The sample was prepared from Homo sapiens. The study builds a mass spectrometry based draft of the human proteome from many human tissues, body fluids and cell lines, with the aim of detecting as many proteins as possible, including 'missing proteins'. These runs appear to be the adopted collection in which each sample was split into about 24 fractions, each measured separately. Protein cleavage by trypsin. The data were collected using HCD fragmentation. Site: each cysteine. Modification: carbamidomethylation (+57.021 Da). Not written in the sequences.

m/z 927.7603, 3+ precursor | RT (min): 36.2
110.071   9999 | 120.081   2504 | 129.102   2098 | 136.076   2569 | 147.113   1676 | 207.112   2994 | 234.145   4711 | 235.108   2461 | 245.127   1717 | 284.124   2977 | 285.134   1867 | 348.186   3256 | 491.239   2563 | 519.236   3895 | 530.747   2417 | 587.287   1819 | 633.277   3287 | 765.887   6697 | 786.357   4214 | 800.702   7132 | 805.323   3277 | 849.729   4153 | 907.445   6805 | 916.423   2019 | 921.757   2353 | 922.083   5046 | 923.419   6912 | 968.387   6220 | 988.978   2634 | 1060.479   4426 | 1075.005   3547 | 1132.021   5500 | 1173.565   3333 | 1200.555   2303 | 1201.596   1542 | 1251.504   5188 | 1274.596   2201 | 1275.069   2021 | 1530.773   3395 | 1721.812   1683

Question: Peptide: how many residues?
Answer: 24 residues long.

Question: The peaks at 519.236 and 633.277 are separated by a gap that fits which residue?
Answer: The match is asparagine (N): gap 114.041, residue mass 114.043.

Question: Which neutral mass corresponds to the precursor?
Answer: The expression (m/z − 1.00728) × 3 evaluates to 2780.259 Da.

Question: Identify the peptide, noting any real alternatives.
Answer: {"AYFHNGDYPGEPFILHHSTSYNSK": "firm, 99%"}

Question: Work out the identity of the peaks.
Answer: H immonium 110.071, y21 3+ 800.702, y8 923.419, y16 2+ 907.445, y13 2+ 765.887, b8 968.387, y20 2+ 1132.021, b11 1251.504, prec-NH3 3+ 922.083, y2 234.145, y9 1060.479, y7 786.357, y22 3+ 849.729, b4 519.236, y19 2+ 1075.005, y13 1530.773, y10 1173.565, b5 633.277, b7 805.323, y3 348.186, a2 207.112, int PGE 284.124, y17 2+ 988.978, Y immonium 136.076, a4 491.239, F immonium 120.081, b2 235.108, y9 2+ 530.747, prec-H2O 3+ 921.757, y21 2+ 1200.555, y1-H2O 129.102, int FH 285.134, y10 2+ 587.287, int PF 245.127, b15 1721.812, y1 147.113